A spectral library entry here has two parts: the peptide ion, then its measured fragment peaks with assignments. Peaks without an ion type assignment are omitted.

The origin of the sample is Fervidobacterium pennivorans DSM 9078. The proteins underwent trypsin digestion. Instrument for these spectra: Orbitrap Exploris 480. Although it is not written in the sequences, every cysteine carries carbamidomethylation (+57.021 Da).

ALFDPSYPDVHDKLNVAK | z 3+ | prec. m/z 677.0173
120.081 84 immonium F
129.102 20 y1-H2O
130.086 6 y1-NH3
136.076 32 immonium Y
147.113 13 y1
157.098 7 int(PS-CO)
157.133 100 a2
167.081 10 int(PS-H2O)
185.093 20 int(PS)
185.128 50 b2
213.087 7 int(DP)
218.150 13 y2
235.108 8 int(FD-CO)
263.103 13 int(FD)
282.108 12 int(DPS-H2O)
300.118 8 int(DPS)
330.144 14 int(PSY-H2O)
348.156 7 int(PSY)
512.300 12 y9++
618.340 34 y11++
672.439 8 y6
699.872 15 y12++
743.390 10 y13++
783.403 5 y14-NH3++
791.914 47 y14++
849.433 5 y15++
924.528 12 y8
1023.598 7 y9
1235.673 44 y11
Posterior probability: 99%

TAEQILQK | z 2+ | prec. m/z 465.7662
129.102 30 y1-H2O
130.086 11 y1-NH3
145.097 100 a2
147.113 22 y1
155.082 6 b2-H2O
173.092 46 b2
201.087 6 int(AE)
214.154 3 int(QI-CO)
240.097 7 int(EQ-H2O)
242.150 9 int(QI)
257.161 11 y2-H2O
258.108 13 int(EQ)
258.144 16 y2-NH3
275.171 13 y2
284.122 3 b3-H2O
302.133 4 b3
329.146 5 int(AEQ)
355.234 5 int(QIL)
371.189 9 int(EQI)
388.255 21 y3
430.191 4 b4
442.229 4 int(AEQI)
501.340 13 y4
612.370 9 y5-NH3
629.397 15 y5
740.426 8 y6-H2O
758.440 33 y6
829.478 13 y7
Posterior probability: 99%

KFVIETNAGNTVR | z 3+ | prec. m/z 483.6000
120.081 100 immonium F
158.093 17 y1-NH3
175.119 96 y1
274.187 50 y2
375.236 52 b3
472.250 19 y4-NH3
488.326 19 b4
489.277 32 y4
529.277 14 y5-NH3
546.300 99 y5
617.345 67 y6
652.347 29 y12-NH3++
701.394 21 b6-NH3
731.378 18 y7
832.447 13 b7
Posterior probability: 99%